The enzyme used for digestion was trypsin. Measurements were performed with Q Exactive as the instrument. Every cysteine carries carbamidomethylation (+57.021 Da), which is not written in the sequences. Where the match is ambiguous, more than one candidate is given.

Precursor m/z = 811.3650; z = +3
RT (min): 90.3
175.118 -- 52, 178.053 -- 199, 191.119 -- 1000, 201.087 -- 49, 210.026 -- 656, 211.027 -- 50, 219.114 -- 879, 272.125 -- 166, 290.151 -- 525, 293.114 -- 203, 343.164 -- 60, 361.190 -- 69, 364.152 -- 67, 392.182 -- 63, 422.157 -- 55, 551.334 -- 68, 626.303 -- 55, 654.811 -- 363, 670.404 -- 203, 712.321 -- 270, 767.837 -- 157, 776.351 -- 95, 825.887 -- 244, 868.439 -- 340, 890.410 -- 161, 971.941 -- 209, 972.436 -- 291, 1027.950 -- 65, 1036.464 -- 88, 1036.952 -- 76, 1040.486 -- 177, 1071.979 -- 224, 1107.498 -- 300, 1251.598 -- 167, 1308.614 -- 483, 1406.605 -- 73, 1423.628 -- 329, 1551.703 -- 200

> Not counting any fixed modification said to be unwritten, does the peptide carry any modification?
No.

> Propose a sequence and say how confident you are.
AFAAEYEVQDGPNGDGEMFTRK (99%)

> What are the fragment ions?
ion	m/z
y4	551.334
y7	868.439
y9	1040.486
y11	1251.598
y11++	626.303
y12	1308.614
y12++	654.811
y13	1423.628
y13++	712.321
y14	1551.703
y14++	776.351
y15++	825.887
y16++	890.410
y17++	971.941
y18++	1036.464
y19++	1071.979
y20++	1107.498
b2	219.114
b3	290.151
b4	361.190
y13-NH3	1406.605
y14-NH3++	767.837
y18-NH3++	1027.950
a2	191.119
internal AE	201.087
internal AAE	272.125
internal EY	293.114
internal VQD	343.164
internal AEY	364.152
internal YEV	392.182
internal EYE	422.157
y17++ iso1	972.436